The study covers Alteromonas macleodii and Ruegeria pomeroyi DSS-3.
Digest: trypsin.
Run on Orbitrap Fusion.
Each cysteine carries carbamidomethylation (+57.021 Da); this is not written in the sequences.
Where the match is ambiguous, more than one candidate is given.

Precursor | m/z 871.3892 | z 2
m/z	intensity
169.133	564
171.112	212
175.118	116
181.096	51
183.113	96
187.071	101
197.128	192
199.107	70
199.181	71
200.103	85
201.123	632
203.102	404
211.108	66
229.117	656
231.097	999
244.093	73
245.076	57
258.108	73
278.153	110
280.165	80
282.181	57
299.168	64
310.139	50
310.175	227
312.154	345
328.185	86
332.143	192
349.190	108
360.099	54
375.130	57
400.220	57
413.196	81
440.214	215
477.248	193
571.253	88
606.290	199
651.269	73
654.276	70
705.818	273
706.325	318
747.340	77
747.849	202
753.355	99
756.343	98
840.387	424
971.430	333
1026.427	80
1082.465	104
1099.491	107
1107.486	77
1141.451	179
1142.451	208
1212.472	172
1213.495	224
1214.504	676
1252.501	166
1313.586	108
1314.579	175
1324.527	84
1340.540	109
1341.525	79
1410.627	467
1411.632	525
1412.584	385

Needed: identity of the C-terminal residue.
Lysine, K.

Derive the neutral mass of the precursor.
1740.764 Da = 2 × (m/z − 1.00728).

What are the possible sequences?
TETPVDQMSFEQAMK
Match probability: 99%

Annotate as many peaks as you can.
203.102 a2
231.097 b2
278.153 y2
312.154 internal PVD
332.143 b3
349.190 y3
375.130 internal DQM
440.214 internal PVDQ
477.248 y4
571.253 internal PVDQM
606.290 y5
705.818 y12 2+
706.325 y12 2+ isotope
747.340 y13-H2O 2+
753.355 y6
756.343 y13 2+
840.387 y7
971.430 y8
1082.465 y9-NH3
1099.491 y9
1214.504 y10
1313.586 y11
1410.627 y12
1411.632 y12 isotope